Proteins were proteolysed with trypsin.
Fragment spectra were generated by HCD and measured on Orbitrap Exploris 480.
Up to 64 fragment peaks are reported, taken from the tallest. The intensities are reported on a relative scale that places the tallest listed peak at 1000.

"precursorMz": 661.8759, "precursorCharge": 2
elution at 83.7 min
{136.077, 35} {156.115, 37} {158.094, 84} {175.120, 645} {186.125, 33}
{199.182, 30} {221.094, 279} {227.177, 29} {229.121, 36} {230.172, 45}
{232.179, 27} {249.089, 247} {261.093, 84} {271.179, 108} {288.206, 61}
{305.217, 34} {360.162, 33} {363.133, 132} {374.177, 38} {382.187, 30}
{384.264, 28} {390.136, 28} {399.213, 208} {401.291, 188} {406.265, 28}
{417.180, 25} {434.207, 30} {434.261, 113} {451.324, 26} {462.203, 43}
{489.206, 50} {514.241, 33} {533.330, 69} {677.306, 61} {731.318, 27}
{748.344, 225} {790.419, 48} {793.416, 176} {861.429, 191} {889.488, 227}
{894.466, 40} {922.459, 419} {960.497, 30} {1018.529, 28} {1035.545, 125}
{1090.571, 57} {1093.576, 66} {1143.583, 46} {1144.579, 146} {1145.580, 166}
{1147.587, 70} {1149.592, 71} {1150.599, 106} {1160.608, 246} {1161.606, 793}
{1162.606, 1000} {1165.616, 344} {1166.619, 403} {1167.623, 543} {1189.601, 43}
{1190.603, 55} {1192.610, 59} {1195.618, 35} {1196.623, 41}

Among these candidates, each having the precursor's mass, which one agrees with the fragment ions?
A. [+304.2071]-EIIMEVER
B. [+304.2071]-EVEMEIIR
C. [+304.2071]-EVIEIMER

Answer: B

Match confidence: 99%
Explained peaks: y1-NH3+ (158.094), y1+ (175.120), y2-NH3+ (271.179), y2+ (288.206), cleaved tag (305.217), int. VEM (360.162), int. MEI (374.177), y3-NH3+ (384.264), int. EME (390.136), y3+ (401.291), a1+ (406.265), b1+ (434.261), int. VEME (489.206), b2+ (533.330), y6+ (790.419), b4+ (793.416), y7+ (889.488), a5+ (894.466), b5+ (922.459), b6+ (1035.545)